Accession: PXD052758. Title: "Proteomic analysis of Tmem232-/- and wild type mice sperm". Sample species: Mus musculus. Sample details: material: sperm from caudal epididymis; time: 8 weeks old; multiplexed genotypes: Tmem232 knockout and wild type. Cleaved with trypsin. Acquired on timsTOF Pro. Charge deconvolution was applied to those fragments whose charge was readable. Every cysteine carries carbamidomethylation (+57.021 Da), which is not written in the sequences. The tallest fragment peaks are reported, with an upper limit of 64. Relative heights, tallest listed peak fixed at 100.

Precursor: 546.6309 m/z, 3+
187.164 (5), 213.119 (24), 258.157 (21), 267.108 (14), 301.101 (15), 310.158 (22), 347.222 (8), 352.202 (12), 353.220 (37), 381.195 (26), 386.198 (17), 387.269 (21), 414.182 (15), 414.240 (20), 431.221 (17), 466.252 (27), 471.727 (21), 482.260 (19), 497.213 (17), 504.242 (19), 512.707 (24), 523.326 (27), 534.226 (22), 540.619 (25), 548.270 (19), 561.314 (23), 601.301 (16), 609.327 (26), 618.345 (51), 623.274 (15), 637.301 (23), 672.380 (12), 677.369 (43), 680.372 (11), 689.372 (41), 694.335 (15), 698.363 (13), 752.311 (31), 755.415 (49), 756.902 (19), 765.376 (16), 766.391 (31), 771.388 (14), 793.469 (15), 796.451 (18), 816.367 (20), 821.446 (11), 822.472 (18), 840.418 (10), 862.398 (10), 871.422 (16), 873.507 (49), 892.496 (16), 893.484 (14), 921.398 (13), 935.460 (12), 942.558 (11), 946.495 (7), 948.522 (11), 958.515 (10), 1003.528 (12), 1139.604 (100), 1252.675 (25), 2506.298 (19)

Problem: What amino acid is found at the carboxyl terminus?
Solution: Lysine, symbol K.

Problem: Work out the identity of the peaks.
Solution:
m/z 347.222: y3
m/z 618.345: y6
m/z 689.372: y7
m/z 873.507: y9
m/z 1139.604: y11
m/z 1252.675: y12
m/z 677.369: y13^2
m/z 755.415: y15^2
m/z 386.198: b5
m/z 765.376: b8
m/z 466.252: b10-H2O^2
m/z 540.619: prec-H2O^3

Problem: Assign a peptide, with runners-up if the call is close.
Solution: {"GAGVTLHEALAAAESLK": "99%"}

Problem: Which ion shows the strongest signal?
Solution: The identity of the m/z 1139.604 peak is y11: the last 11 residues (HEALAAAESLK), charge 1+.

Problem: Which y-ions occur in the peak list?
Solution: y3, y6, y7, y9, y11, y12, y13 and y15.

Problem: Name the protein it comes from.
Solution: Transketolase (Tkt, P40142), residues 507 to 523.

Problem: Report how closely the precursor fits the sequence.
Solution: Taking 546.6334 as the calculated m/z, the error equals -4.6 ppm.